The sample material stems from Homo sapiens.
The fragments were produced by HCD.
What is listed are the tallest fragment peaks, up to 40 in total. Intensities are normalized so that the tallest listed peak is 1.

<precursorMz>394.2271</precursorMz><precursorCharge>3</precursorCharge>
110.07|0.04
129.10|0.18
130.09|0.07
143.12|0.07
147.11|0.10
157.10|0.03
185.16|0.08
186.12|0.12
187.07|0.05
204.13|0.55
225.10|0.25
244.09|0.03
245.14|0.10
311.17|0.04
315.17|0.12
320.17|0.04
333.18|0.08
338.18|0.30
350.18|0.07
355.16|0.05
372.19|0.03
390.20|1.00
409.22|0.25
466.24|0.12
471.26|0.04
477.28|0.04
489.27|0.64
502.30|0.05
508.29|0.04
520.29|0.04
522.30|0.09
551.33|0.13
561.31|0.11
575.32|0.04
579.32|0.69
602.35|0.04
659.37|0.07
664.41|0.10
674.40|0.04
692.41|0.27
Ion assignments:
y1: 147.11
y2: 204.13
y3: 333.18
y4: 390.20
y5: 489.27
y5++: 245.14
y6: 602.35
y7: 659.37
b2: 225.10
b3: 338.18
b4: 409.22
b5: 522.30
b6: 579.32
b7: 692.41
y1-H2O: 129.10
y1-NH3: 130.09
y2-H2O: 186.12
y3-H2O: 315.17
y4-H2O: 372.19
y5-H2O: 471.26
b3-H2O: 320.17
b6-H2O: 561.31
b7-H2O: 674.40
a6: 551.33
a7: 664.41
internal-VG: 157.10
internal-GE: 187.07
internal-GEG: 244.09
imm(H): 110.07
Candidate peptides:
1. SHLALGLVGEGK 0.99
Modifications: none
Chemical formula: C52H89N15O16
Calculated monoisotopic mass: 1179.6612 Da
Precursor error: -1.4 ppm
Explained intensity: 89%
Bonds covered: 10 of 11
Neutral mass: 1179.659 Da
Stretches of unproven order: S1-H2